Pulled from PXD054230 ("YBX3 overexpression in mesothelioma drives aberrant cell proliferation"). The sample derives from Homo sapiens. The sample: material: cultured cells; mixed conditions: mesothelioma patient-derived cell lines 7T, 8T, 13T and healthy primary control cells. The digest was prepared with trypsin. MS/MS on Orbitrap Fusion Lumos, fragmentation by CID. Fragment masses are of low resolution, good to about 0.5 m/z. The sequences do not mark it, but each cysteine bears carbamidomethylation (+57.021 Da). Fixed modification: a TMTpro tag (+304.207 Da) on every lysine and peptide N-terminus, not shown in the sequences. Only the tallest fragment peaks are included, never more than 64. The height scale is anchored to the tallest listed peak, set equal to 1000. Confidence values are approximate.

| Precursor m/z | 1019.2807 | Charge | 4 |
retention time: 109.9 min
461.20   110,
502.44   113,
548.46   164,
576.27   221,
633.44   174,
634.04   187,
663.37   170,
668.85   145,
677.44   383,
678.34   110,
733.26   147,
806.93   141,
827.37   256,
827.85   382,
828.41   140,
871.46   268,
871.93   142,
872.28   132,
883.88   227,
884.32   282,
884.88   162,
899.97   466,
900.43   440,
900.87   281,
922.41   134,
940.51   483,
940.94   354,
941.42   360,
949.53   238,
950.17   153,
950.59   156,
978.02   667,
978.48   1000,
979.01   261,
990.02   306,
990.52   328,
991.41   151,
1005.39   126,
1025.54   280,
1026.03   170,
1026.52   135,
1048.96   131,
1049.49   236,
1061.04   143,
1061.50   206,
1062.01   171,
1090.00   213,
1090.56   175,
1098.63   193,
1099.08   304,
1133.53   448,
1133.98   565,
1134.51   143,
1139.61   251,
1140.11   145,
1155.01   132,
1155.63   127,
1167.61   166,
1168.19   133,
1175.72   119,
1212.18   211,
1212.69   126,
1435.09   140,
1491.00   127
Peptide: NMITGTSQADCAVLIVAAGVGEFEAGISKNGQTR, probability 90%
PTMs: only the fixed ones
Chemical formula: C161[13C]14H291N45[15N]4O57S2
Monoisotopic mass: 4073.1171 Da
Mass error: -5.7 ppm
Cleavages seen: 11 of 33
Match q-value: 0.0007
Precursor neutral mass: 4073.094 Da
Order taken from the database: N1-M2, T4-T6, S7-L14, G19-G21, E22-I27, S28-N30, G31-R34
Annotation:
461.20 → y4
663.37 → b3
922.41 → b6
940.51 → b15 2+
990.02 → b16 2+
1025.54 → b17 2+
1048.96 → y18 2+
1061.50 → b18 2+
1155.01 → y20 2+
1167.61 → b21 2+
1175.72 → y32 3+
1491.00 → b27 2+